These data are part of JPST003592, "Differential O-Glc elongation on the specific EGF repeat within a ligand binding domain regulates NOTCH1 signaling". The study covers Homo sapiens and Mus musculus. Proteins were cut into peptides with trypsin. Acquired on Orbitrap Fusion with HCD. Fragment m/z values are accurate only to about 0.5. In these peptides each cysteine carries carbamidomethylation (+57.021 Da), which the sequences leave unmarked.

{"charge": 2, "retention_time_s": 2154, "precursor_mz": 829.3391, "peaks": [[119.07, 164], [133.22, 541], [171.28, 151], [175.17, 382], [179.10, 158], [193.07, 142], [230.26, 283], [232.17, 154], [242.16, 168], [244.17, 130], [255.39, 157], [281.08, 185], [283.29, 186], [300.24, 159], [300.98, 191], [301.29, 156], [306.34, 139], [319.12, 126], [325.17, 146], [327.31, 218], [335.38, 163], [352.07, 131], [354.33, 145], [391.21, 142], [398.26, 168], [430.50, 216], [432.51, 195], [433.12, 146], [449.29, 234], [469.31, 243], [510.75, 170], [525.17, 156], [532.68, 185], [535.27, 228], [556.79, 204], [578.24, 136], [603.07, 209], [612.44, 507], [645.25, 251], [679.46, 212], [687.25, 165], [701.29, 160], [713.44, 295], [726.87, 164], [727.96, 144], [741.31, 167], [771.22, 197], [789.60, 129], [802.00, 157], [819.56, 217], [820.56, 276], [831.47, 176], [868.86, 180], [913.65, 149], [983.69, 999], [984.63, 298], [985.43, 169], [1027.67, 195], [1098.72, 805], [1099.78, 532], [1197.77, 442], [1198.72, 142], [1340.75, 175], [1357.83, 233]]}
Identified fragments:
175.17  y1
230.26  b3
283.29  b4-H2O
335.38  y2
449.29  y3
612.44  y4
679.46  y11++
713.44  y5
820.56  prec-H2O++
831.47  b9
983.69  y8
984.63  y8 13C
1098.72  y9
1099.78  y9 13C
1197.77  y10
1198.72  y10 13C
1340.75  y11-NH3
1357.83  y11
Plausible peptides:
#1 N(deam)GGACVDGVNTYNCR [0.99]
Modified residues: deamidation on N1; Share of listed intensity explained: 44%; Observed mass: 1656.664 Da